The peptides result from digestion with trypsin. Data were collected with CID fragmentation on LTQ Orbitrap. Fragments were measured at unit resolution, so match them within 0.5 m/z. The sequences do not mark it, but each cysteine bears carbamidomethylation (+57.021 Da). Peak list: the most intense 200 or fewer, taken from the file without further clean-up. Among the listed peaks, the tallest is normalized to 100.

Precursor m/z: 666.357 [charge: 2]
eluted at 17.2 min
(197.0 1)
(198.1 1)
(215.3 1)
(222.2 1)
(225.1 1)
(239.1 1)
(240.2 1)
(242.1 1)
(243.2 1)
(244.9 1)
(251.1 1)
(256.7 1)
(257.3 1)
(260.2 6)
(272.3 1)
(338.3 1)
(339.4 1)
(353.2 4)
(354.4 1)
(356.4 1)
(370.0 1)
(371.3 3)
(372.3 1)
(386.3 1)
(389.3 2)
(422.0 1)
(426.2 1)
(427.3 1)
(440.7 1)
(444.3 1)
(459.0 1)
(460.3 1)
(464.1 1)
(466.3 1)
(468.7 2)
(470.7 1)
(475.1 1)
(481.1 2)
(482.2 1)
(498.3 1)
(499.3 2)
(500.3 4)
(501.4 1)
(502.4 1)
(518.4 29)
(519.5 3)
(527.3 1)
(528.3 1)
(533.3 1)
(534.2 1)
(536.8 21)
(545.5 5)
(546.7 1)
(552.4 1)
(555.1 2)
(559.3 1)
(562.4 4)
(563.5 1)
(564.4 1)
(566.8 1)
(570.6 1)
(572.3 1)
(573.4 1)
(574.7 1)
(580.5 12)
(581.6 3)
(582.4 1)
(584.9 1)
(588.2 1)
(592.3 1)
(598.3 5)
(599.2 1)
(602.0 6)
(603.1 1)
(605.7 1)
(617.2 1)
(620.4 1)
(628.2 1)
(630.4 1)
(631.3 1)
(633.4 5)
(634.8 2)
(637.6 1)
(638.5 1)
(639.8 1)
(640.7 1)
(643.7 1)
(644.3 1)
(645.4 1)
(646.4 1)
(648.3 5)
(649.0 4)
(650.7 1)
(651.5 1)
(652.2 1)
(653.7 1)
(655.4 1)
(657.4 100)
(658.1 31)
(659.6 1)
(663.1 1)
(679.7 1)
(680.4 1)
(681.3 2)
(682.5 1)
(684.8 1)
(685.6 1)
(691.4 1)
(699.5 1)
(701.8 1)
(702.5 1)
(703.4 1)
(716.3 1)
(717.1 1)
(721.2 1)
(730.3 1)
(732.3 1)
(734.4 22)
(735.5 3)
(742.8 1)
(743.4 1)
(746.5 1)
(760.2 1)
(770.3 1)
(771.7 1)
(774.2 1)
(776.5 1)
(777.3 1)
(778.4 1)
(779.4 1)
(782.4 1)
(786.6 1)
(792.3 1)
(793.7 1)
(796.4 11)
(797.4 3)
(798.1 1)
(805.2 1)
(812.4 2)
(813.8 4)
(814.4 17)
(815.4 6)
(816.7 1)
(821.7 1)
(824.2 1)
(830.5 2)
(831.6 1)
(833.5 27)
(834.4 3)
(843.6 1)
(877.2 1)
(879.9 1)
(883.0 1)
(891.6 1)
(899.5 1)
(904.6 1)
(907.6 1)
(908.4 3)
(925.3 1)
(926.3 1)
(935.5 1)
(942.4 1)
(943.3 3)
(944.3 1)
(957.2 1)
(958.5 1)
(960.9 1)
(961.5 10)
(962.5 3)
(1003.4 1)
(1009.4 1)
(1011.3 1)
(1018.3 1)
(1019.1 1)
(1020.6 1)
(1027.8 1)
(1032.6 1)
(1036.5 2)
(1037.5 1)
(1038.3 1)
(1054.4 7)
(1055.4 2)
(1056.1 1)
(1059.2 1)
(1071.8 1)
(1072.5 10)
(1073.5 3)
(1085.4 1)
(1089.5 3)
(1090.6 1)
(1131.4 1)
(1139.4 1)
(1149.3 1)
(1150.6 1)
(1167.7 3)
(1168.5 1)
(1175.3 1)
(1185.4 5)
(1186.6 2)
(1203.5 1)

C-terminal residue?
Lysine, symbol K.

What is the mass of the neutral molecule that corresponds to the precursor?
Take the m/z, subtract 1.00728, multiply what remains by 2, and you get 1330.699 Da.

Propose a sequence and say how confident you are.
EIQKVTDEEIK
Probability: 0.99
Next best: none

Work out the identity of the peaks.
260.2 y2; 389.3 y3; 518.4 y4; 633.4 y5; 734.4 y6; 833.5 y7; 961.5 y8; 1089.5 y9; 545.5 y9(2+); 602.0 y10(2+); 598.3 b5; 814.4 b7; 1072.5 b9; 500.3 y4-H2O; 353.2 b3-H2O; 580.5 b5-H2O; 796.4 b7-H2O; 1054.4 b9-H2O; 1167.7 b10-H2O; 657.4 precursor-H2O(2+); 501.4 y4-H2O 13C; 519.5 y4 13C; 581.6 b5-H2O 13C; 599.2 b5 13C; 735.5 y6 13C; 834.4 y7 13C; 962.5 y8 13C; 1073.5 b9 13C; 1090.6 y9 13C

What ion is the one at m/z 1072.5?
The annotation at m/z 1072.5 is b9, which stands for the first 9 residues (EIQKVTDEE), charge 1+.